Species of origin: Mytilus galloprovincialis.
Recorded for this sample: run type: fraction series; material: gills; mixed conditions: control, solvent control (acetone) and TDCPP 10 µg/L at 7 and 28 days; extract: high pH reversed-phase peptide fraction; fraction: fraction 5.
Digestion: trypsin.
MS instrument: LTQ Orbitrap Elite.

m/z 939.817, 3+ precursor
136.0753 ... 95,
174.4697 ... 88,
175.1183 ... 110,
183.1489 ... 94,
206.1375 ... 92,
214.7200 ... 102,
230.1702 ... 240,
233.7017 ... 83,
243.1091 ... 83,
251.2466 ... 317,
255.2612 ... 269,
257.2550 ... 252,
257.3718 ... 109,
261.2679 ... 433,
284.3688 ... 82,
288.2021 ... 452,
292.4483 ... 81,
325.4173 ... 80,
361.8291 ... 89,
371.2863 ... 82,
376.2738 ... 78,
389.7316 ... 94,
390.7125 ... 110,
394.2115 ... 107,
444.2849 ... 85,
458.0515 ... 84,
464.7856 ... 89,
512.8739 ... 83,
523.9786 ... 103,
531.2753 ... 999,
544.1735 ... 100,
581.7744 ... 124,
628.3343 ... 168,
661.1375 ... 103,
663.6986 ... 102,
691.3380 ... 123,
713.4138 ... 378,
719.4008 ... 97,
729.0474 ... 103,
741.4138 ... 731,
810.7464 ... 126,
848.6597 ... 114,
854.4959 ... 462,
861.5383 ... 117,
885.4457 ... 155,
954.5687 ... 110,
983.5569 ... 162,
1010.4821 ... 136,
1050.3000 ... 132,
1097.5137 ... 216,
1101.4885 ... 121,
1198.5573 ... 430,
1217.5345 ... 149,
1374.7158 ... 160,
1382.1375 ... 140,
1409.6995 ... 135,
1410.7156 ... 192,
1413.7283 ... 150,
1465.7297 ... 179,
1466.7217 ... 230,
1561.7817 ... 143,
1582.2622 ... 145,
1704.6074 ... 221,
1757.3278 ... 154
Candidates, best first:
1. [TMT6plex]-WDPILQNQQGPITSGYVSNSDIR - 0.99
PTMs: a TMT 6/10/11-plex tag on the N-terminus | Chemical formula: C121[13C]4H194N33[15N]O40 | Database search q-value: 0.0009 | Source protein: Uncharacterized protein (MGAL_10B092277A, A0A8B6DA98) | Neutral mass: 2816.429 Da | Residues whose order the peaks leave open: W1-D2, Q6-Q9, G10-I12, G15-V17, S18-D21
Fragment assignments:
* 531.2753 = b2
* 741.4138 = b4
* 854.4959 = b5
* 288.2021 = y2
* 1198.5573 = y11
* 713.4138 = a4
* 230.1702 = tag ion
* 1466.7217 = y14 isotope
* 1097.5137 = y10
* 1465.7297 = y14
* 628.3343 = b3
* 1010.4821 = y9
* 691.3380 = y6
* 175.1183 = y1
* 136.0753 = Y immonium